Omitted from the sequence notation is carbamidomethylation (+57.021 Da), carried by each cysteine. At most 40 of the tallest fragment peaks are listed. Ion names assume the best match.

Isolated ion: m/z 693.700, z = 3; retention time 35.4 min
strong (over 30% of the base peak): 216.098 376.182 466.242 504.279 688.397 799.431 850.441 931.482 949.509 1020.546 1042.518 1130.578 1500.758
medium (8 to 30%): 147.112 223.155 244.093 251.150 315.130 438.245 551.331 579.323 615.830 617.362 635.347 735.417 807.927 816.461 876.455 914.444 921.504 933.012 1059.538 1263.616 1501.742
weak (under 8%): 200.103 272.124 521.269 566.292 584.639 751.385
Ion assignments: y1 147.112, y4 376.182, y5 504.279, y6 617.362, y7 688.397, y8 816.461, y9 931.482, y10 1059.538, y11 1130.578, y15 1500.758, b2 216.098, b4 466.242, b5 579.323, b7 735.417, b8 850.441, b9 949.509, b10 1020.546, y8-NH3 799.431, y10-NH3 1042.518, y10-H2O++ 521.269, b11-NH3++ 566.292, a4 438.245, a5 551.331, AQ internal 200.103, LH-CO internal 223.155, QD internal 244.093, LH internal 251.150, GVD internal 272.124, AQD internal 315.130
Ranking:
1. SQLHIGVDVAQDQAIKGGDK, probability 0.99
PTMs: none
Elemental formula: C88H147N27O31
Calculated monoisotopic mass: 2078.0756 Da
Matched intensity: 87%
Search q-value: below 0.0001
Order not fixed by the main ion series: S1-Q2, L3-H4, G6-V7, G17-D19

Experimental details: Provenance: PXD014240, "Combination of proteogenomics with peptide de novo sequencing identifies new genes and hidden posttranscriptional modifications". Taxon: Sordaria macrospora. Conditions of this sample: strain: R19027 (wild type); genotype: wild type; genome: PRJNA391581; material: mycelium; time: 7 days; medium: BMM liquid medium; method: trypsin digestion, pH 8. The digest was prepared with trypsin.